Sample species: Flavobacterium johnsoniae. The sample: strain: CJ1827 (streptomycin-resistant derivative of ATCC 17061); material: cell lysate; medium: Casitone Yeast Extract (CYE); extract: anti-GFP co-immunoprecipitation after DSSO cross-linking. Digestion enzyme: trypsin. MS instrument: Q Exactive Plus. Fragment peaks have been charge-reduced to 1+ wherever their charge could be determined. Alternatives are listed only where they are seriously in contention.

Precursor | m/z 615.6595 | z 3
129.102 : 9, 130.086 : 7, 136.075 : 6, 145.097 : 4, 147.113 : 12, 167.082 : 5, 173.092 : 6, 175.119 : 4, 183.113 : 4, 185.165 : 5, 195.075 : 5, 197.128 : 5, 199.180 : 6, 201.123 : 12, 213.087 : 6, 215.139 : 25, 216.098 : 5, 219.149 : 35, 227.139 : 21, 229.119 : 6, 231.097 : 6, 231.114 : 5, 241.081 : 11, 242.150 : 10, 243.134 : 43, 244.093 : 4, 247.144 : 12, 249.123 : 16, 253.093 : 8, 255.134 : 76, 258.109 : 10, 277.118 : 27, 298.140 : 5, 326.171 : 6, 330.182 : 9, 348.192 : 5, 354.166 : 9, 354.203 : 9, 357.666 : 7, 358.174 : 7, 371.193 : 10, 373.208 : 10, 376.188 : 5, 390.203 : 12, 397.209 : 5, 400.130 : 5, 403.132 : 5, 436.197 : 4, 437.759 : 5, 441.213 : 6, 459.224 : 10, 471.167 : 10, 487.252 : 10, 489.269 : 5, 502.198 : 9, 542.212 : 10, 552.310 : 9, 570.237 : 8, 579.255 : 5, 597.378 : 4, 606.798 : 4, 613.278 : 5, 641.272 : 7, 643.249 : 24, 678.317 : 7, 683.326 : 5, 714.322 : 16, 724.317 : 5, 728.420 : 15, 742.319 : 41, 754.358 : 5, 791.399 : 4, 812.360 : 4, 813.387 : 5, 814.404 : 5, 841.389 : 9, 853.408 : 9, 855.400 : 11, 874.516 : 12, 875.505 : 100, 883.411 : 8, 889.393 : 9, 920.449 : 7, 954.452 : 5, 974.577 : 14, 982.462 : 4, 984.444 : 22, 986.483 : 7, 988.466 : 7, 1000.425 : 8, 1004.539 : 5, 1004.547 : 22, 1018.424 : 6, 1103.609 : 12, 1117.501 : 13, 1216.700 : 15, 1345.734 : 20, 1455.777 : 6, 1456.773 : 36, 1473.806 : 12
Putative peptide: EEIQEIVEFLKNPEK
Confidence in the match: 99%
Other candidates: none
Modifications: none
Chemical formula: C83H133N19O28
Matched intensity: 29%
Cleavages seen: 9 of 14
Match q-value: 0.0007
Protein match: ATP-dependent zinc metalloprotease FtsH (ftsH, A0A1J7BSN8)
Residues: 202-216
Organism: Flavobacterium johnsoniae
Measured neutral mass: 1843.957 Da
What each peak is: 147.113 -> y_1, 373.208 -> y_3, 487.252 -> y_4, 875.505 -> y_7, 1004.539 -> y_8, 1103.609 -> y_9, 552.310 -> y_9 2+, 1216.700 -> y_10, 1345.734 -> y_11, 1473.806 -> y_12, 129.102 -> y_1-H2O, 130.086 -> y_1-NH3, 1455.777 -> y_12-H2O, 1456.773 -> y_12-NH3, 241.081 -> b_2-H2O, 354.166 -> b_3-H2O, 231.097 -> a_2, 358.174 -> int. VEF-H2O, 371.193 -> int. EIQ, 376.188 -> int. VEF, 390.203 -> int. EFL, 489.269 -> int. IVEF